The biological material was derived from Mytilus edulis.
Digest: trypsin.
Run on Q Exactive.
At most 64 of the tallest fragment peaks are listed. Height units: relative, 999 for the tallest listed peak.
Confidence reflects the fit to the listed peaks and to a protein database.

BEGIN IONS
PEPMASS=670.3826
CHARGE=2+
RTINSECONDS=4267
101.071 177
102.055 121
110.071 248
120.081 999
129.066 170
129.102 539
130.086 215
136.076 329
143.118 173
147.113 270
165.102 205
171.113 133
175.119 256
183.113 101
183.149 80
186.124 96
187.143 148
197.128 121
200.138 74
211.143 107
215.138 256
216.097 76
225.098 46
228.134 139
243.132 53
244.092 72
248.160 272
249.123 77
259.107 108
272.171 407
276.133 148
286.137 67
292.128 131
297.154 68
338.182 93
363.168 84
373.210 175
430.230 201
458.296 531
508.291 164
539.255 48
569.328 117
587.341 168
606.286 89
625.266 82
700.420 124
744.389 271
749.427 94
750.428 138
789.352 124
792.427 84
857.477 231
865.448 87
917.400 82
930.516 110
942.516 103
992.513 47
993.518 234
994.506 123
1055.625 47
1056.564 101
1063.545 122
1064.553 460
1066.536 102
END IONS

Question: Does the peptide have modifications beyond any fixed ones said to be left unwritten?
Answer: None to report.

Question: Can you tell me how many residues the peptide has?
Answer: It has 12 residues.

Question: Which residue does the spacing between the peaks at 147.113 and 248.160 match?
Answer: The spacing comes out at 101.047. That corresponds to threonine (T), residue mass 101.048.

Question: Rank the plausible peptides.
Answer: LGLNNQIEPITK
Probability: 99%

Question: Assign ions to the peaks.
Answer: y1-H2O 129.102 | y4 458.296 | y2 248.160 | y1 147.113 | y1-NH3 130.086 | Imm-Q 101.071 | a2 143.118 | y5 587.341 | b2 171.113 | y6 700.420 | Imm-E 102.055 | y5-H2O 569.328 | y8 942.516 | y9 1056.564

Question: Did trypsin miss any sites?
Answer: No missed cleavages.

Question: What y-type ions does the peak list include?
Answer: y1, y2, y4, y5, y6, y8 and y9.

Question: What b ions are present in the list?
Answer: b2.

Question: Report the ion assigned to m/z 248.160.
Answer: The peak at m/z 248.160 is y2: the last 2 residues (TK), charge 1+.